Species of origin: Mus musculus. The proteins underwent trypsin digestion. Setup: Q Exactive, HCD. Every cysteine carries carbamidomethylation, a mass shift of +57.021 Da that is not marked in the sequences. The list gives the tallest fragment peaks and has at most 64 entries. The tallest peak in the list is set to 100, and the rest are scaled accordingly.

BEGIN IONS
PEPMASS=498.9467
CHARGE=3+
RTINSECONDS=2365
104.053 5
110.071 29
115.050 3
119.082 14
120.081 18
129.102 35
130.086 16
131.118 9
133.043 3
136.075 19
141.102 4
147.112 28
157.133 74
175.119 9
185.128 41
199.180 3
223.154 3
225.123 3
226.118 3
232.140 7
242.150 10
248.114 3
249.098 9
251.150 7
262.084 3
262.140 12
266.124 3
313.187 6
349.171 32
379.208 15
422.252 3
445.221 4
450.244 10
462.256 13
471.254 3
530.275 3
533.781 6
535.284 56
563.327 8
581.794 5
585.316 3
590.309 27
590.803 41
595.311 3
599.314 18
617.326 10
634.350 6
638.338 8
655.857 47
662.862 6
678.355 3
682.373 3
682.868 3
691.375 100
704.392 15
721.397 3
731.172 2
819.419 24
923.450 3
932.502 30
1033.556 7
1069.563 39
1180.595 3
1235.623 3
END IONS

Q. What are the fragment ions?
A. y1 147.112, y2 262.140, y3 349.171, y4 462.256, y5 704.392, y6 819.419, y7 932.502, y8 1069.563, y8++ 535.284, y9++ 599.314, y10++ 655.857, y11++ 691.375, b2 185.128, b5 563.327, y1-H2O 129.102, y1-NH3 130.086, y9-NH3 1180.595, y9-H2O++ 590.309, y9-NH3++ 590.803, y11-H2O++ 682.373, y11-NH3++ 682.868, a2 157.133, int. HL-CO 223.154, int. IQ 242.150, int. HL 251.150, int. QH 266.124, int. AIQ 313.187, int. IQH 379.208, int. AIQH 450.244, int. LDK[+114.0429] 471.254, imm H 110.071

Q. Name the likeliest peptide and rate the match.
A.
#1 IAIQHLDK[+114.0429]ISDK, 99%

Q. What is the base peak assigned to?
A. The peak at m/z 691.375 comes from y11++, that is, the last 11 residues (AIQHLDKISDK), charge 2+.